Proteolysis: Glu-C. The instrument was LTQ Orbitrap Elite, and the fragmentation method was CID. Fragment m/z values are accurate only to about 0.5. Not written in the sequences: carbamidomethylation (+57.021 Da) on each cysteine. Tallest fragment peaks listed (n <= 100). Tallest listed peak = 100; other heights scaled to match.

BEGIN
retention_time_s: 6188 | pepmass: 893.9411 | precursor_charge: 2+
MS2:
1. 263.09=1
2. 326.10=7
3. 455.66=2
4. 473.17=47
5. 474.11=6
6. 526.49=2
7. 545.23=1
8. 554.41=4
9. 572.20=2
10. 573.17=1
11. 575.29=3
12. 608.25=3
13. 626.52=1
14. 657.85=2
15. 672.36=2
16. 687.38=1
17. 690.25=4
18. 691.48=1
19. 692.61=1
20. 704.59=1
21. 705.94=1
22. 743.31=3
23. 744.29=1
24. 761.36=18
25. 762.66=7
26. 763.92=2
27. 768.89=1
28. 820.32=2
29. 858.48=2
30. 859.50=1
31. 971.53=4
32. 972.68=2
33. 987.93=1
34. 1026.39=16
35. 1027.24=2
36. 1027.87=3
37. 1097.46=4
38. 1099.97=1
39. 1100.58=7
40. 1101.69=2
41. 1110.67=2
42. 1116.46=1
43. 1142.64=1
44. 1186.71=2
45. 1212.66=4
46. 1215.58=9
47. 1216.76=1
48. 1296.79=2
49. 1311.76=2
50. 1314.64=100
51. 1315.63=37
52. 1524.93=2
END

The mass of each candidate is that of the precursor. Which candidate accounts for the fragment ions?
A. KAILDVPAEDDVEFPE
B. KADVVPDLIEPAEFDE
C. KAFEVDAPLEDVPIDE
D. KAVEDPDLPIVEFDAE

C, KAFEVDAPLEDVPIDE. The matched b and y ions number 2 for A, 4 for B, 22 for C and 1 for D.

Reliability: very high, 99%
Assigned peaks: 263.09 y2, 473.17 y4, 474.11 y4 isotope, 554.41 y5-H2O, 572.20 y5, 575.29 b5, 608.25 b11^2, 672.36 b6-H2O, 690.25 b6, 743.31 b7-H2O, 761.36 b7, 858.48 b8, 859.50 b8 isotope, 971.53 b9, 972.68 b9 isotope, 1026.39 y9, 1027.24 y9 isotope, 1097.46 y10, 1100.58 b10, 1101.69 b10 isotope, 1212.66 y11, 1215.58 b11, 1216.76 b11 isotope, 1314.64 b12, 1315.63 b12 isotope